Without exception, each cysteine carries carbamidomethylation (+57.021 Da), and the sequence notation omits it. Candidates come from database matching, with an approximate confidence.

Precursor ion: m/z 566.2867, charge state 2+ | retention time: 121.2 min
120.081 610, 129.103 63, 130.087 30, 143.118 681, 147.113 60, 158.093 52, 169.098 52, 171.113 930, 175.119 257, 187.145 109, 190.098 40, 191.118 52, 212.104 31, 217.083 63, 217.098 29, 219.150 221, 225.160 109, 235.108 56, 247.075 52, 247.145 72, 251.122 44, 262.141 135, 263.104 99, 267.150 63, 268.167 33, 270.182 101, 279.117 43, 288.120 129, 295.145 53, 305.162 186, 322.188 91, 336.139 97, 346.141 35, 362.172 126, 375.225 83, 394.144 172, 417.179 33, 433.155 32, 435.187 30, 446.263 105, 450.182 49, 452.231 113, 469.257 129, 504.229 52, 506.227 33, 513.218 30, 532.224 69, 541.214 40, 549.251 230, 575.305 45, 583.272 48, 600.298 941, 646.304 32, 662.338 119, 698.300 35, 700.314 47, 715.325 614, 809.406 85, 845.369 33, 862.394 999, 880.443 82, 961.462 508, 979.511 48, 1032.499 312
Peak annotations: 120.081 (imm F) | 143.118 (a2) | 158.093 (y1-NH3) | 171.113 (b2) | 175.119 (y1) | 219.150 (internal VF-CO) | 235.108 (internal FD-CO) | 247.075 (internal DM) | 247.145 (internal VF) | 251.122 (internal MF-CO) | 263.104 (internal FD) | 267.150 (internal FF-CO) | 270.182 (b3) | 279.117 (internal MF) | 295.145 (internal FF) | 305.162 (y2-NH3) | 322.188 (y2) | 362.172 (internal VFD) | 394.144 (internal FDM) | 452.231 (y3-NH3) | 469.257 (y3) | 541.214 (internal FDMF) | 583.272 (y4-NH3) | 600.298 (y4) | 698.300 (y5-NH3) | 715.325 (y5) | 845.369 (y6-NH3) | 862.394 (y6) | 961.462 (y7) | 1032.499 (y8)
Call: VAVFDMFFR
Confidence in the match: confident
Close rivals: nothing close
Modifications: none; Monoisotopic mass: 1130.5583 Da; Precursor mass error: +0.5 ppm; Explained intensity: 77%; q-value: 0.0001; From protein: Nicotinate phosphoribosyltransferase (pncB, D5RBZ8); Taxon: Fusobacterium nucleatum; Precursor neutral mass: 1130.559 Da; Residues the ladder does not order: none
Further peaks fit a co-eluting peptide: MGFVNPAVAFSEALDK, charge 3, m/z 565.95; its peaks: 147.113 (y1) | 262.141 (y2) | 336.139 (b3) | 375.225 (y3) | 446.263 (y4) | 549.251 (b5) | 575.305 (y5) | 646.304 (b6) | 662.338 (y6) | 809.406 (y7) | 880.443 (y8) | 979.511 (y9)

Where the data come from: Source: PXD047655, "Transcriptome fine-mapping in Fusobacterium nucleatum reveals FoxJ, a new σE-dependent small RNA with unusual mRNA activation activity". Origin (species): Fusobacterium nucleatum subsp. nucleatum ATCC 23726. Sample conditions: strain: ATCC 23726; material: cells; genome: NZ_CP028109.1. enzyme=trypsin. MS instrument: Orbitrap Fusion | fragmentation: HCD.